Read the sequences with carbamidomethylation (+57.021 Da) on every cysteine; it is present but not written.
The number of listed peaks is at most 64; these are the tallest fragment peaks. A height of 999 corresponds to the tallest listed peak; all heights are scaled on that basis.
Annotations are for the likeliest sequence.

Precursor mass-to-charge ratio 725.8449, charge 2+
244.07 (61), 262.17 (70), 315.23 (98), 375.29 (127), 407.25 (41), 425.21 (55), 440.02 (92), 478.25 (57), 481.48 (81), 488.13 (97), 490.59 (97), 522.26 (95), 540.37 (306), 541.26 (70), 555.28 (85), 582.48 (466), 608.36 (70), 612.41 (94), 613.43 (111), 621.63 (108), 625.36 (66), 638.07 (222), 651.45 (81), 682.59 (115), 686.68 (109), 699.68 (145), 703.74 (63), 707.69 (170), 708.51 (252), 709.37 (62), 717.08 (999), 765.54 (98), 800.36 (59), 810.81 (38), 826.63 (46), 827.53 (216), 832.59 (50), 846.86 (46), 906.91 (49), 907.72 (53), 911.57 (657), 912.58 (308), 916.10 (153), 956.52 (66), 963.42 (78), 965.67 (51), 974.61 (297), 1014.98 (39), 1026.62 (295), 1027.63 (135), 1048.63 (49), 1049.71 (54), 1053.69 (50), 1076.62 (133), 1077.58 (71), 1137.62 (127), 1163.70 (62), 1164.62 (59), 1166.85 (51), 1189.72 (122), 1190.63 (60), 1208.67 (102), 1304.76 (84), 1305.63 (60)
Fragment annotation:
262.17	y2+
375.29	y3+
651.45	y5+
911.57	y7+
1026.62	y8+
1163.70	y9+
582.48	y9++
425.21	b4+
540.37	b5+
800.36	b7+
963.42	b8+
1076.62	b9+
1189.72	b10+
1304.76	b11+
638.07	y10-H2O++
407.25	b4-H2O+
522.26	b5-H2O+
1048.63	a9+
717.08	parent-H2O++
541.26	b5+ isotope
912.58	y7+ isotope
1027.63	y8+ isotope
1077.58	b9+ isotope
1190.63	b10+ isotope
1305.63	b11+ isotope
Best hit: GTEHDPYYLLDK (99%)
Elemental formula: C66H95N15O22
Calculated mass: 1449.6776 Da
Intensity explained: 56%
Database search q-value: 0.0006
Protein's organism: Staphylococcus aureus
Order taken from the database: G1-E3, P6-Y7

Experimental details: The origin of the sample is Staphylococcus aureus subsp. aureus str. Newman. Conditions of this sample: strain: Newman; material: cells; medium: chemically defined medium without methionine; treatment: methionine addition after methionine deprivation; dose: 10 mM methionine. Digestion enzyme: trypsin. The fragment scans are low resolution (about ±0.5 m/z).